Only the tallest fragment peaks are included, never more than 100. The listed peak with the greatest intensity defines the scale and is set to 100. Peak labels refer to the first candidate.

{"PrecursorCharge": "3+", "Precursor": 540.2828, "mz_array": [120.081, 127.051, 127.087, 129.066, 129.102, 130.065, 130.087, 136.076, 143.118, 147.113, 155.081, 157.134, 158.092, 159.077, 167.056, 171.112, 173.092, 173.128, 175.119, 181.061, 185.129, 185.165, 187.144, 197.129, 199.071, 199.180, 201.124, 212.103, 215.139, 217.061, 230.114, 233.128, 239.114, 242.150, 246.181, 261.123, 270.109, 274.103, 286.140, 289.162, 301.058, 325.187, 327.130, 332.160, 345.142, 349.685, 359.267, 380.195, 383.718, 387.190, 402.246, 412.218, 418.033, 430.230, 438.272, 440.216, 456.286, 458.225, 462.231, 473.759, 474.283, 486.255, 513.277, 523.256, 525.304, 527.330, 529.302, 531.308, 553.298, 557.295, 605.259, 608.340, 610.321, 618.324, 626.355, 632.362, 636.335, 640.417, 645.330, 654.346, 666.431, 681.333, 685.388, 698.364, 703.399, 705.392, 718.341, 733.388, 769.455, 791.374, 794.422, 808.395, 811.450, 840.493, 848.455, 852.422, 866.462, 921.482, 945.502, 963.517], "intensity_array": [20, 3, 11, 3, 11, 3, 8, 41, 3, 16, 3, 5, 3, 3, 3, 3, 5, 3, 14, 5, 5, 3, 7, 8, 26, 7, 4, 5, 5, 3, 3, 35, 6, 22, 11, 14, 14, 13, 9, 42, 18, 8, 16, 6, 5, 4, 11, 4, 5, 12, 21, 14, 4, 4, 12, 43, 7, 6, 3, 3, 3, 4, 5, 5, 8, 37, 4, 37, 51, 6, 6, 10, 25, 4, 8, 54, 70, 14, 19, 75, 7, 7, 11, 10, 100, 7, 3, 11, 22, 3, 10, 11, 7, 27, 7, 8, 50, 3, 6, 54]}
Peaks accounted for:
m/z 289.162: y3
m/z 136.076: imm(Y)
m/z 402.246: y4
m/z 120.081: imm(F)
m/z 645.330: y6
m/z 175.119: y1
m/z 808.395: y7
m/z 698.364: b5
m/z 794.422: b6-NH3
m/z 681.333: b5-NH3
m/z 811.450: b6
m/z 513.277: y5-H2O
m/z 349.685: b5++
m/z 791.374: y7-NH3
m/z 158.092: y1-NH3
m/z 921.482: y8
Peptide matches:
  K[Carbamyl]FLHEIYNEIGGR, more likely than not
Observed mass: 1617.827 Da

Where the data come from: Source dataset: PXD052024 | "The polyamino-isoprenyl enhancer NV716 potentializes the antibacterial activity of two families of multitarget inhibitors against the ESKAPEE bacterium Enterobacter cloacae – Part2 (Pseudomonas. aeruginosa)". Taxon: Pseudomonas aeruginosa BWHPSA046. Conditions of this sample: strain: PAO1; material: total cell lysate; extract: streptavidin enrichment of desthiobiotin-clicked proteins. Digestion was done with trypsin. MS used: Q Exactive Plus. The peak lists were processed by MaxQuant, which moves fragments of known charge to their 1+ m/z.